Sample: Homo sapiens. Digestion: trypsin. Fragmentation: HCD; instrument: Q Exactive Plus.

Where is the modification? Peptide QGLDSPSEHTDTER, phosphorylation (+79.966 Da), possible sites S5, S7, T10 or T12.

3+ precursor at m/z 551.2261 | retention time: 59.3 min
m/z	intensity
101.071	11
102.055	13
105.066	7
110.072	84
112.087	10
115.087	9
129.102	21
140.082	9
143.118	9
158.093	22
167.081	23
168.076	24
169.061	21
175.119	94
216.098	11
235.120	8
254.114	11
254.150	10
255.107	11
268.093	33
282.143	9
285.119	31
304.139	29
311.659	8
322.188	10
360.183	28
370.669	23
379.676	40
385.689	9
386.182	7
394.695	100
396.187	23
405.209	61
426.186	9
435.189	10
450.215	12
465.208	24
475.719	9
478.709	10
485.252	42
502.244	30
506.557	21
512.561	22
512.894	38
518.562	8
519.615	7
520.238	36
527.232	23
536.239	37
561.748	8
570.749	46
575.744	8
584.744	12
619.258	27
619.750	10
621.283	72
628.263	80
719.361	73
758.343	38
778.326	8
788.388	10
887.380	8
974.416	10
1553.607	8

The site is S5, and the peptide is written QGLDS(+79.97)PSEHTDTER. y9++ at 536.239 and y8 at 974.416: consistent with S5, not with S7. y6++ at 379.676, y5 at 621.283 and y6 at 758.343 can be matched with the modification on S5, but not with it on T10. What is seen for y6++ at 379.676, y3 at 405.209 and y5 at 621.283 fits S5 and does not fit T12.

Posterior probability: 95%
Annotated peaks:
101.07 a1
102.06 imm E
110.07 imm H
112.09 imm R-NH3
158.09 a2
168.08 b2-H2O
169.06 b2-NH3
175.12 y1
282.14 b3-NH3
370.67 y6-H2O++
379.68 y6++
396.19 b4-H2O
405.21 y3
435.19 y7-H2O++
478.71 y8-H2O++
518.56 precursor-H3PO4+++
520.24 y4
527.23 y9-H2O++
536.24 y9++
570.75 y10-H3PO4++
621.28 y5
628.26 y11-H3PO4++
758.34 y6
887.38 y7
974.42 y8